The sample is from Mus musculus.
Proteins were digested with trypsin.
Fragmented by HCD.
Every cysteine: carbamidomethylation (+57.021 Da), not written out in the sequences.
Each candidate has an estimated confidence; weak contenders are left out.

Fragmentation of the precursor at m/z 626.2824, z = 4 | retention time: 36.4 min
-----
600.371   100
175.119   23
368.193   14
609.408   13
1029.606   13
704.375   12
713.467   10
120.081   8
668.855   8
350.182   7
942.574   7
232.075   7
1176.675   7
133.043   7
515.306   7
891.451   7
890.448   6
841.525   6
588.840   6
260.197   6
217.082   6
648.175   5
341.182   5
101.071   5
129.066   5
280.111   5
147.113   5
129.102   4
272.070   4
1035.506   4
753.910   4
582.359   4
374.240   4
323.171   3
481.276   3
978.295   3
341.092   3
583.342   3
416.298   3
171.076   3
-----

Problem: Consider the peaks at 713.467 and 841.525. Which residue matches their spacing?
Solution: Gap: 128.058 | Match: glutamine (Q) | Residue mass: 128.059

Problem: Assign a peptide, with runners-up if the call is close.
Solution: ECCDTQDSVACFSTQSPLLKR
Confidence: very strong, 99%

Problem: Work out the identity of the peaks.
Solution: {"175.12": "y1+", "416.30": "y3+", "713.47": "y6+", "841.53": "y7+", "942.57": "y8+", "1029.61": "y9+", "515.31": "y9++", "1176.68": "y10+", "588.84": "y10++", "668.86": "y11++", "704.38": "y12++", "753.91": "y13++", "609.41": "y5-NH3+", "272.07": "b2-H2O+", "648.18": "b5-H2O+", "978.30": "b8-H2O+", "101.07": "Q immonium", "120.08": "F immonium", "133.04": "C(cam) immonium"}

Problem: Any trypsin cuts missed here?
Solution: 1, C-terminal to K20.

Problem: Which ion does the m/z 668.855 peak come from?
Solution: You are looking at y11++ at m/z 668.855, which corresponds to the last 11 residues (CFSTQSPLLKR), charge 2+.

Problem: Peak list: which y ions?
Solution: y1, y3, y6, y7, y8, y9, y10, y11, y12 and y13.